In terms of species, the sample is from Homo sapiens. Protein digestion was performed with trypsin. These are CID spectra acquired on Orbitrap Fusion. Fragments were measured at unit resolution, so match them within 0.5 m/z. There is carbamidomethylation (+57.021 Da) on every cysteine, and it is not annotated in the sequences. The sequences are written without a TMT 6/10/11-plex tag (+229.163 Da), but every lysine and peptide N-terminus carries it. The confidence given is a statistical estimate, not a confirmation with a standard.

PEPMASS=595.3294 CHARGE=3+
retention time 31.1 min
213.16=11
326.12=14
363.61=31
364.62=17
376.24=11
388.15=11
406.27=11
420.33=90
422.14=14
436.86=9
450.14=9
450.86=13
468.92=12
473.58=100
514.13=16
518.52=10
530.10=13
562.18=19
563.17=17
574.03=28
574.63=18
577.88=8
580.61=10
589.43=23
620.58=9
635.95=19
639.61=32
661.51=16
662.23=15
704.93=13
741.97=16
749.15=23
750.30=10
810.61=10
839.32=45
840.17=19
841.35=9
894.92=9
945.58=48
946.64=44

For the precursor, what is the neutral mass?
That works out to 1782.966 Da: (m/z − 1.00728) × 3.

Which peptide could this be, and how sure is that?
M[Oxidation]HPDIPVSVIFGAR [0.99]

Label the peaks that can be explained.
363.61 = b4²⁺, 420.33 = b5²⁺, 450.14 = y4, 473.58 = y9²⁺, 514.13 = b2, 562.18 = b8²⁺, 563.17 = y5, 589.43 = parent-H2O³⁺, 635.95 = y12²⁺, 662.23 = y6, 839.32 = b5, 840.17 = b5 13C, 945.58 = y9

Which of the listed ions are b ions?
b2, b4, b5 and b8.